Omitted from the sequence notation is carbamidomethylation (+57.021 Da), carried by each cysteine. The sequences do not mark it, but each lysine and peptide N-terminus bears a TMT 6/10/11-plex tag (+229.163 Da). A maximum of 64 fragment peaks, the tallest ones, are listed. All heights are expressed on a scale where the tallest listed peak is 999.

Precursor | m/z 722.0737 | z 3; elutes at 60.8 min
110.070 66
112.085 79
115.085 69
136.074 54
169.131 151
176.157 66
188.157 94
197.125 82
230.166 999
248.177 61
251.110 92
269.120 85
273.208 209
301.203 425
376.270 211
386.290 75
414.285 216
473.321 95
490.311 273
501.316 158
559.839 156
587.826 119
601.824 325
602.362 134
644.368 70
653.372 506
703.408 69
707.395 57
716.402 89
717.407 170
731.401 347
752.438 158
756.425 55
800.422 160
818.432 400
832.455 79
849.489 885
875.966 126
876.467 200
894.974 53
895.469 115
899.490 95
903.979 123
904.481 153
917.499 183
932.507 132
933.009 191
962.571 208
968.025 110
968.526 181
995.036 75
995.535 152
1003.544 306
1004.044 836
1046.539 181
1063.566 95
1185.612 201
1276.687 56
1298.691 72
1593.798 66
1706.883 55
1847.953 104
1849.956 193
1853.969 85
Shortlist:
1. ALSTESVERLPVYNK (firm, 99%)
PTMs: only the fixed ones
Elemental formula: C91[13C]8H164N22[15N]2O29
Share of listed intensity explained: 70%
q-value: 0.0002
Species: Mus musculus
Measured neutral mass: 2163.199 Da
What each peak is: 230.166 = whole tag, 849.489 = y5, 653.372 = y3, 301.203 = b1, 818.432 = b6, 731.401 = b5, 601.824 = b9++, 490.311 = y2, 414.285 = b2, 376.270 = y1, 273.208 = a1, 962.571 = y6, 1185.612 = b9-NH3, 876.467 = y13++ isotope, 933.009 = y14++ isotope, 917.499 = b7, 1046.539 = b8, 717.407 = y10++, 800.422 = b6-H2O, 501.316 = b3, 752.438 = y4, 559.839 = y7++, 169.131 = internal-PV-CO, 602.362 = b4, 932.507 = y14++, 875.966 = y13++, 899.490 = b7-H2O, 473.321 = a3, 716.402 = precursor-NH3+++, 197.125 = internal-PV, 112.085 = imm(R-NH3), 832.455 = y12++, 386.290 = a2, 1298.691 = b10-NH3, 703.408 = a5, 756.425 = b12++, 136.074 = imm(Y), 894.974 = b14++

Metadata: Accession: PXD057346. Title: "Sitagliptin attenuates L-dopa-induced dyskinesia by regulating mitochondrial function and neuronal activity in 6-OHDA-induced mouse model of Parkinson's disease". The sample material stems from Mus musculus. Sample conditions: run type: fraction series; material: striatum; mixed conditions: vehicle + L-dopa and sitagliptin + L-dopa; fraction: fraction 07. Digested with trypsin. Spectra from Orbitrap Exploris 240, fragmentation method HCD.